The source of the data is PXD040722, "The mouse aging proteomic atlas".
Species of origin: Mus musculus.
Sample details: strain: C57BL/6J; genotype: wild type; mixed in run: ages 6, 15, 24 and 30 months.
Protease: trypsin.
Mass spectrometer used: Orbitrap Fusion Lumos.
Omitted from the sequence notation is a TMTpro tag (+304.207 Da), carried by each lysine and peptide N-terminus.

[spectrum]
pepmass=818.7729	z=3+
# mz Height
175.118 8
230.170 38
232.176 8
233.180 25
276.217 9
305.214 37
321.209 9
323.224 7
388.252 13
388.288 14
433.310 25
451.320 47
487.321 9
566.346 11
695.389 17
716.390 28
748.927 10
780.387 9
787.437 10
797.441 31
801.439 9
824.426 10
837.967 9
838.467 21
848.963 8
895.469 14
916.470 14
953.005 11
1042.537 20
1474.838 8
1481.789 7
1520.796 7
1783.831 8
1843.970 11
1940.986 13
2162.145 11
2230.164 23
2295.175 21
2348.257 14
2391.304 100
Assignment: M(ox)VNDAEKFAEEDK
Match confidence: 99%
Chemical formula: C88[13C]21H175N19[15N]6O35S
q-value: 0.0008
Organism: Mus musculus
Measured neutral mass: 2453.297 Da
Residues the ladder does not order: M1-D4, A5-E6
Peak annotations: y1 at 451.320, y2 at 566.346, y3 at 695.389, y4 at 824.426, y5 at 895.469, y6 at 1042.537, y7 at 1474.838, y9^2 at 837.967, b4 at 780.387, y1-H2O at 433.310, b2-CH4SO at 487.321, b4-CH4SO at 716.390, b6-CH4SO at 916.470, parent-CH4SO^3 at 797.441, tag ion at 305.214